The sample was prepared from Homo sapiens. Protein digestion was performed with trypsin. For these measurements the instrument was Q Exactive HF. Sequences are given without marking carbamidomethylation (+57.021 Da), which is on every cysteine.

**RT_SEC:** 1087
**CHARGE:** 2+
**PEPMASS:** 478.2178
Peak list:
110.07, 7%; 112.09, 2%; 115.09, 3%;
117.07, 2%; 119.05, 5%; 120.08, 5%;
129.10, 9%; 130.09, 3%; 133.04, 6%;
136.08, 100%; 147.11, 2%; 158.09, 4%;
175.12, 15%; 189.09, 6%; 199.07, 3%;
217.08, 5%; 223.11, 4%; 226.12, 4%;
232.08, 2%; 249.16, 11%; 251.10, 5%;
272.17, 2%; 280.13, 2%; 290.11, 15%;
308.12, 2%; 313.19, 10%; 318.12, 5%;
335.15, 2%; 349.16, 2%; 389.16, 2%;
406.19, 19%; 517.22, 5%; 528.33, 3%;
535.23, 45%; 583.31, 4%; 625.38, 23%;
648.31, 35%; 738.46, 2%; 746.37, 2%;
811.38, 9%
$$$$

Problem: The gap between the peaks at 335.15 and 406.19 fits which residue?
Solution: Observed 71.04, residue mass 71.04, matched to alanine (A).

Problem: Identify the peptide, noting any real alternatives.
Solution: {"GSYLEACR": "99%"}

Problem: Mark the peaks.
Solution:
112.09: R-NH3 immonium
117.07: a2
133.04: C(cam) immonium
136.08: Y immonium
158.09: y1-NH3
175.12: y1
223.11: int. SY-CO
232.08: int. AC
251.10: int. SY
280.13: a3
290.11: b3-H2O
308.12: b3
318.12: y2-NH3
335.15: y2
389.16: y3-NH3
406.19: y3
517.22: y4-H2O
535.23: y4
648.31: y5
811.38: y6